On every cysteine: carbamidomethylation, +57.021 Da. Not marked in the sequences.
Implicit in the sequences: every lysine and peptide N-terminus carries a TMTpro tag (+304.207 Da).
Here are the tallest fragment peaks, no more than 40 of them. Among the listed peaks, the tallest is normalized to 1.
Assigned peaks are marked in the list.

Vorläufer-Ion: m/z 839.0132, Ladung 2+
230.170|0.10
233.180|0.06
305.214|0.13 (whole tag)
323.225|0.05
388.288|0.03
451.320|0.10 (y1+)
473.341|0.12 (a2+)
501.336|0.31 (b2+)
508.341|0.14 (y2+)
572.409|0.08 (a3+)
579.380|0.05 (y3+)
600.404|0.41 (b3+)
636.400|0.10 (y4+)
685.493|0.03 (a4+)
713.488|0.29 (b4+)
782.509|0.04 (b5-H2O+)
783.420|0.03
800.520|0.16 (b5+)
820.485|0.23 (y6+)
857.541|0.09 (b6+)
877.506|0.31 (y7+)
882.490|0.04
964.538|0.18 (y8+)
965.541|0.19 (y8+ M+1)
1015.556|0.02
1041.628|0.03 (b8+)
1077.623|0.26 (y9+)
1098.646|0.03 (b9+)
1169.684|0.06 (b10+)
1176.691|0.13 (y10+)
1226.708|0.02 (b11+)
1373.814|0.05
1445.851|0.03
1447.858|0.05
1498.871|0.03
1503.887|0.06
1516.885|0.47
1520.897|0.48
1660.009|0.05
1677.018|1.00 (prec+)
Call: PVVLSGPSGAGK, almost certain
Explained intensity: 74% | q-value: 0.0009 | Source protein: Guanylate kinase (Guk1, A6HEY0) | Protein positions: 27-38

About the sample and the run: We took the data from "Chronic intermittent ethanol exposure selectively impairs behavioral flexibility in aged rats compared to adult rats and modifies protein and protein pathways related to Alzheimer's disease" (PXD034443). Organism: Rattus norvegicus. Proteolytic enzyme: trypsin. MS used: Q Exactive HF.